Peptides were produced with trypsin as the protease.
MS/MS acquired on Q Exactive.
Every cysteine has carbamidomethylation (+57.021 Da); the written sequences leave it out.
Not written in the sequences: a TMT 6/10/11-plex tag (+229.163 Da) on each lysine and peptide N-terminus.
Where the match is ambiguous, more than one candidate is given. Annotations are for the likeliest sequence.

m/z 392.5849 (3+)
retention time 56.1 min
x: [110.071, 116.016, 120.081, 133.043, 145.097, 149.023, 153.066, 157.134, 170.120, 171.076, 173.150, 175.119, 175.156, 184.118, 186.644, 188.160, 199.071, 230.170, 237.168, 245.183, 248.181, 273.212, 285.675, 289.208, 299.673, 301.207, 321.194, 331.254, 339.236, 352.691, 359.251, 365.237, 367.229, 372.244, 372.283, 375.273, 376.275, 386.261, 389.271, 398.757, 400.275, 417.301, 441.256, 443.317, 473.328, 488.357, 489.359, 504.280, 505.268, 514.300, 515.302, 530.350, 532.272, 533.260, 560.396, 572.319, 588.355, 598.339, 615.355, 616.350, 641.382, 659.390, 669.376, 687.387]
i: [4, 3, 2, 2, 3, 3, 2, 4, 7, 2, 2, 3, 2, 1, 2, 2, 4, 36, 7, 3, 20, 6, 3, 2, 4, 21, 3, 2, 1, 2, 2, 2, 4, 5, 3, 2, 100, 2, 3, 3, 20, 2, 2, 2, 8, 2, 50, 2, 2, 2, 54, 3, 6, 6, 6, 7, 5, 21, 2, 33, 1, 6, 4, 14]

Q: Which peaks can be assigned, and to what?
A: y1 (376.275), y2 (489.359), y2(2+) (245.183), y3 (560.396), b1 (301.207), b2 (400.275), b3 (515.302), b4 (616.350), b5 (687.387), y1-NH3 (359.251), b4-H2O (598.339), b5-H2O (669.376), a1 (273.212), a2 (372.283), a4 (588.355), a5 (659.390), tag ion (230.170)

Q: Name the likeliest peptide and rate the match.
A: AVDTALK (confidence 0.99)

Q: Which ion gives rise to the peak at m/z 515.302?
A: The ion b3 accounts for m/z 515.302: the first 3 residues (AVD), charge 1+.